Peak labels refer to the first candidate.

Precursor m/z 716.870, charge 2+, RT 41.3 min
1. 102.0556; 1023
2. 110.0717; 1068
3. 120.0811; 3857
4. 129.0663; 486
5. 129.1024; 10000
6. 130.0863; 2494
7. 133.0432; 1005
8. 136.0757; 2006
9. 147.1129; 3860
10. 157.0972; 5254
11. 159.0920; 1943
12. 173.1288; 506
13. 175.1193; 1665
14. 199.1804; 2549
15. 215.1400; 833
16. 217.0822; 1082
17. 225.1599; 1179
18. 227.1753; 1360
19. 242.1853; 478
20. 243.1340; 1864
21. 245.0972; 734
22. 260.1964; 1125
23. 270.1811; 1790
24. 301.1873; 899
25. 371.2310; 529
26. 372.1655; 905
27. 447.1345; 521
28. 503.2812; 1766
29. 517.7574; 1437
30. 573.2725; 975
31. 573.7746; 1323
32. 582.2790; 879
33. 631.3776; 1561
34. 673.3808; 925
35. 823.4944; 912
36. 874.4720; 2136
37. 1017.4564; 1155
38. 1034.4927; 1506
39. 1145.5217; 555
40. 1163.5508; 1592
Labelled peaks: 129.10 [a1], 157.10 [b1], 147.11 [y1], 130.09 [y1-NH3], 874.47 [y7], 159.09 [immonium W], 243.13 [int IE], 270.18 [b2], 503.28 [y4], 1163.55 [y9], 631.38 [y5], 517.76 [y8++], 573.77 [y9-H2O++ 13C], 260.20 [y2], 102.06 [immonium E], 133.04 [immonium C(cam)], 573.27 [y9-H2O++], 582.28 [y9++], 215.14 [int IE-CO], 371.23 [a3], 242.19 [a2]
Hits:
* [+43.0058]-LIEC[+57.0215]GWKDQLK, near certain
PTMs: carbamylation on the N-terminus and carbamidomethylation on C4
Formula: C63H101N17O19S
Bonds covered: 8 of 10
Species: Homo sapiens
Measured neutral mass: 1431.725 Da

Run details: The sample was sourced from Homo sapiens. Experimental condition: material: lung tissue; clinical group: lung squamous cell carcinoma tumor; method: label-free LC-MS/MS, Q Exactive, basic reversed-phase fractionation; fraction: bRPLC fraction 09. Proteins were proteolysed with trypsin. Fragmentation technique: HCD.